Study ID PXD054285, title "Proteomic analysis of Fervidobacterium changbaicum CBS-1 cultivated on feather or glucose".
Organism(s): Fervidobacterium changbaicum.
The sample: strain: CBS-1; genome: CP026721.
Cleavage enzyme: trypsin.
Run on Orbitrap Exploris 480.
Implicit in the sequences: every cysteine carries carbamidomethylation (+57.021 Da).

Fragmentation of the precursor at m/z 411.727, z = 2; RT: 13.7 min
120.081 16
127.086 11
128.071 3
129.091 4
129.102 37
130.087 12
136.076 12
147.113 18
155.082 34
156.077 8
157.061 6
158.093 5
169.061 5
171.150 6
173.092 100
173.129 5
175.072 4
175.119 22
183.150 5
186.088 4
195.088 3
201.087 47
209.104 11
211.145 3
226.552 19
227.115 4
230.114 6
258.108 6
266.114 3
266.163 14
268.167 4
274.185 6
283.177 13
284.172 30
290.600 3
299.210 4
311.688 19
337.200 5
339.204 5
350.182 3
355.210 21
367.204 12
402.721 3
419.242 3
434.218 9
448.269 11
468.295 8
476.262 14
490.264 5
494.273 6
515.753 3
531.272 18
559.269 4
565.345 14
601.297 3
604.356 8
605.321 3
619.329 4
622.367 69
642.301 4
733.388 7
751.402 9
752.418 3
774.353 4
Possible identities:
1. AEGPLAHK (almost certain, 99%)
PTMs: none | Molecular formula: C36H59N11O11 | Monoisotopic mass: 821.4396 Da | Cleavages seen: 6 of 7 | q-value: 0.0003 | Protein: Peptide ABC transporter ATP-binding protein (CBS1_10015, A0ABX5QU85) | Residues: 187-194 | Precursor neutral mass: 821.439 Da | Residues whose order the peaks leave open: A1-E2
Peak assignments: GP-CO internal (127.086), y1-H2O (129.102), y1-NH3 (130.087), y1 (147.113), GP internal (155.082), a2 (173.092), PL-CO internal (183.150), b2 (201.087), AH internal (209.104), PL internal (211.145), a3 (230.114), b3 (258.108), y2-H2O (266.163), GPL internal (268.167), y5 2+ (283.177), y2 (284.172), y6 2+ (311.688), y3-H2O (337.200), GPLA internal (339.204), y3 (355.210), y7-H2O 2+ (367.204), precursor-H2O 2+ (402.721), PLAH internal (419.242), y4 (468.295), y5 (565.345), y6 (622.367)